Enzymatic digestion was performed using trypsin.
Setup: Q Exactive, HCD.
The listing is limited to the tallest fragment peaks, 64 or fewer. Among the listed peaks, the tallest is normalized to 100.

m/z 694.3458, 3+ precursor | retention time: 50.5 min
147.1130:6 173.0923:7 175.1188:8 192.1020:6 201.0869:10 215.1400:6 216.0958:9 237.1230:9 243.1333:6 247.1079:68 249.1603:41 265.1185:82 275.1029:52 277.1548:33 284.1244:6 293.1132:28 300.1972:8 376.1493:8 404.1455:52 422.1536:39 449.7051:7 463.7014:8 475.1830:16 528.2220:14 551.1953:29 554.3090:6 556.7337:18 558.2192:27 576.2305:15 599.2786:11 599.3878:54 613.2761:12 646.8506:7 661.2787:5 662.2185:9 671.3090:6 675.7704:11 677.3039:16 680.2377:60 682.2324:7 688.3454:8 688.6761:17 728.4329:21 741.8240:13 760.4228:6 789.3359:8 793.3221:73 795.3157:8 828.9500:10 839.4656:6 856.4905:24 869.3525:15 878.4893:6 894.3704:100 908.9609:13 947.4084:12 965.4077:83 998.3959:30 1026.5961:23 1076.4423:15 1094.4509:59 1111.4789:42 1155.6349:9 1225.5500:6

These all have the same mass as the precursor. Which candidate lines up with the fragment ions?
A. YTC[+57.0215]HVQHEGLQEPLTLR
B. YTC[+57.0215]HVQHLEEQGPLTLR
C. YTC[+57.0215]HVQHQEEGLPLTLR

Choice A (YTC[+57.0215]HVQHEGLQEPLTLR).

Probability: 0.99
Peak identities: y1 175.1188, a2 237.1230, b2-H2O 247.1079, b2 265.1185, y5++ 300.1972, b7++ 463.7014, b8++ 528.2220, b9++ 556.7337, y5 599.3878, b10++ 613.2761, y11++ 646.8506, b5 661.2787, b11++ 677.3039, precursor-H2O+++ 688.3454, precursor-NH3+++ 688.6761, y6 728.4329, b12++ 741.8240, y13++ 760.4228, b6 789.3359, y14++ 828.9500, y7-NH3 839.4656, y7 856.4905, y15++ 908.9609, y9 1026.5961, b9-H2O 1094.4509, y10 1155.6349, b10 1225.5500